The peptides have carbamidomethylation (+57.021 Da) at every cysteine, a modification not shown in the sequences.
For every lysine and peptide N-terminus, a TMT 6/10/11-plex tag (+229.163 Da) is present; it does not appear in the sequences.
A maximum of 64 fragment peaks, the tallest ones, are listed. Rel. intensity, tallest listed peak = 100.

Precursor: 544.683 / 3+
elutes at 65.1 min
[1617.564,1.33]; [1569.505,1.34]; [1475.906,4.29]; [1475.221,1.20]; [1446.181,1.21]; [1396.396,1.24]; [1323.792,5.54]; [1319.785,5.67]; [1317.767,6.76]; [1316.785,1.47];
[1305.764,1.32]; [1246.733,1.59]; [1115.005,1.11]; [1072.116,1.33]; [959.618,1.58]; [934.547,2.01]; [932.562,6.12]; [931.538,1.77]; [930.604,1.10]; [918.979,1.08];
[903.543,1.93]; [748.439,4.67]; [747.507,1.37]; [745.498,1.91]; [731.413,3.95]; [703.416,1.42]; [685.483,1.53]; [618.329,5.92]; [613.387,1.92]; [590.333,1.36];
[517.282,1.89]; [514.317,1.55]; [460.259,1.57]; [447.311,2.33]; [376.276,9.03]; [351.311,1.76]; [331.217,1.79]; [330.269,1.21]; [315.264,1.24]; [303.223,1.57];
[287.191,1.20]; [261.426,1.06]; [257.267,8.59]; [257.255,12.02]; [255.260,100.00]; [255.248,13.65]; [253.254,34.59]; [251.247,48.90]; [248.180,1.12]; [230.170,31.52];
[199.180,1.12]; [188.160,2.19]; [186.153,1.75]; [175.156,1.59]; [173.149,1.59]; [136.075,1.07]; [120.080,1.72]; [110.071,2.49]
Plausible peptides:
#1 TEGTLKPAK (90%)
Modified residues: only the fixed ones
Chemical formula: C65[13C]12H133N14[15N]3O20
Matched intensity: 17%
Bonds covered: 7 of 8
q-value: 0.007
Annotated peaks:
376.276: y1
447.311: y2
331.217: b1
460.259: b2
517.282: b3
618.329: b4
731.413: b5
303.223: a1
590.333: a4
703.416: a5
230.170: tag ion

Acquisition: Organism: Mytilus galloprovincialis. Experimental condition: run type: fraction series; material: hemocytes; tmt mix: 5 control and 5 Vibrio splendidus infected pools; fraction: high pH fraction 6. The digestion used trypsin. MS used: LTQ Orbitrap Elite.